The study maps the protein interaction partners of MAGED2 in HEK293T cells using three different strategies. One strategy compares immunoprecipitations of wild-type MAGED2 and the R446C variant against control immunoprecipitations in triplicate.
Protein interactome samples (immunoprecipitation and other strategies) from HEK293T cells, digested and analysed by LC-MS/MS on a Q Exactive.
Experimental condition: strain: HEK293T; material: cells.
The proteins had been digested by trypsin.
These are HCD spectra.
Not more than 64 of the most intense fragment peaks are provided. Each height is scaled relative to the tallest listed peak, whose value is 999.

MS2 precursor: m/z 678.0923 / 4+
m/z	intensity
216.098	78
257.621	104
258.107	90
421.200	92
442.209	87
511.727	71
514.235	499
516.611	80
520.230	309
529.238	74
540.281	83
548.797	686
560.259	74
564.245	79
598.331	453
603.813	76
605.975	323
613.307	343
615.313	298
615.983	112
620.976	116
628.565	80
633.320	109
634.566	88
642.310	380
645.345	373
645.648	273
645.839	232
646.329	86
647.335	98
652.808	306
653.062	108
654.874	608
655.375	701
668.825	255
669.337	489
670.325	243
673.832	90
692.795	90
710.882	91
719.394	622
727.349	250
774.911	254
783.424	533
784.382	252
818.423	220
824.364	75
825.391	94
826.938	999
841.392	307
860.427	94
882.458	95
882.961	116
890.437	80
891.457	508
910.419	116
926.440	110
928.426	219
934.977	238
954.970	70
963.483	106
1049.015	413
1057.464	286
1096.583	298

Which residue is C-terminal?
Lysine (K)

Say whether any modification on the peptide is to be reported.
Negative.

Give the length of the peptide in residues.
Length: 26 residues.

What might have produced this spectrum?
QRNDVGGGGSESQELVPRPGGNNKEK
Match probability: 95%

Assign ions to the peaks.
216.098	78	int SQ
257.621	104	b4²⁺
258.107	90	int QE
421.200	92	b9²⁺
442.209	87	?
511.727	71	?
514.235	499	b4
516.611	80	?
520.230	309	b11-H2O²⁺
529.238	74	b11²⁺
540.281	83	y10-NH3²⁺
548.797	686	y10²⁺
560.259	74	?
564.245	79	b12-NH3²⁺
598.331	453	y11²⁺
603.813	76	?
605.975	323	?
613.307	343	b5
615.313	298	y5-NH3
615.983	112	?
620.976	116	?
628.565	80	?
633.320	109	?
634.566	88	?
642.310	380	?
645.345	373	?
645.648	273	?
645.839	232	?
646.329	86	?
647.335	98	?
652.808	306	?
653.062	108	?
654.874	608	y12²⁺
655.375	701	y12²⁺ M+1
668.825	255	?
669.337	489	?
670.325	243	b6
673.832	90	prec-NH3⁴⁺
692.795	90	b14-NH3²⁺
710.882	91	y13-NH3²⁺
719.394	622	y13²⁺
727.349	250	b7
774.911	254	y14-NH3²⁺
783.424	533	y14²⁺
784.382	252	b8
818.423	220	y15-NH3²⁺
824.364	75	b9-NH3
825.391	94	?
826.938	999	y15²⁺
841.392	307	b9
860.427	94	?
882.458	95	y16-H2O²⁺
882.961	116	y16-NH3²⁺
890.437	80	?
891.457	508	y16²⁺
910.419	116	b10-H2O
926.440	110	?
928.426	219	b10
934.977	238	y17²⁺
954.970	70	y18-NH3²⁺
963.483	106	y18²⁺
1049.015	413	y21²⁺
1057.464	286	b11
1096.583	298	y10

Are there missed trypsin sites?
The peptide has 2, after R2 and K24.

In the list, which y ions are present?
y10, y11, y12, y13, y14, y15, y16, y17, y18 and y21.

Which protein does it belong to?
Smad nuclear-interacting protein 1 (SNIP1, Q8TAD8), residues 191 to 216.

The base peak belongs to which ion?
m/z 826.938 = y15²⁺; the last 15 residues (SQELVPRPGGNNKEK), charge 2+.